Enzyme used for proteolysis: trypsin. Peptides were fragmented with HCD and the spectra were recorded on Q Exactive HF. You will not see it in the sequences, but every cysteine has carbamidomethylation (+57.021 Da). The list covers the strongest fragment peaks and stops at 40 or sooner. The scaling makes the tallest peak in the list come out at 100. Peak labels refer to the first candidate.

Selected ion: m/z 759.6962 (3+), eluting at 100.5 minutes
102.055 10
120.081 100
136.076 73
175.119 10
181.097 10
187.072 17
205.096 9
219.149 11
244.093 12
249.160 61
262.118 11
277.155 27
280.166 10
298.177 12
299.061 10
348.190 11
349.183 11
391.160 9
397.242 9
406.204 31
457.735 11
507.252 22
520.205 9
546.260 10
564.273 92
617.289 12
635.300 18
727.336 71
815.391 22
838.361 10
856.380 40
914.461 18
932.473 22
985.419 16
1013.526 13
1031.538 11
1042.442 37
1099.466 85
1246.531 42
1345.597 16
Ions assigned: y(1) (175.119) | y(3) (349.183) | y(4) (406.204) | y(5) (507.252) | y(6) (564.273) | y(7) (727.336) | y(8) (856.380) | y(9) (985.419) | y(10) (1042.442) | y(11) (1099.466) | y(12) (1246.531) | y(13) (1345.597) | b(2) (277.155) | b(3) (348.190) | b(6) (635.300) | b(9) (932.473) | b(10) (1031.538) | y(6)-H2O (546.260) | y(8)-H2O (838.361) | b(6)-H2O (617.289) | b(8)-H2O (815.391) | b(9)-H2O (914.461) | b(10)-H2O (1013.526) | a(2) (249.160) | internal AD (187.072) | internal FG (205.096) | internal GGE (244.093) | internal FGG (262.118) | internal PTV-H2O (280.166) | internal PTV (298.177) | internal FGGE (391.160) | internal PTVV (397.242) | immonium E (102.055) | immonium F (120.081) | immonium Y (136.076)
Peptide: YIAADTPTVVFGGEEYGTGSSR
Confidence in the match: almost certain
Competing matches: -
Modifications: none; Theoretical neutral mass: 2276.0597 Da; Cleavages seen: 15 of 21; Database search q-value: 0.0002; Observed mass: 2276.067 Da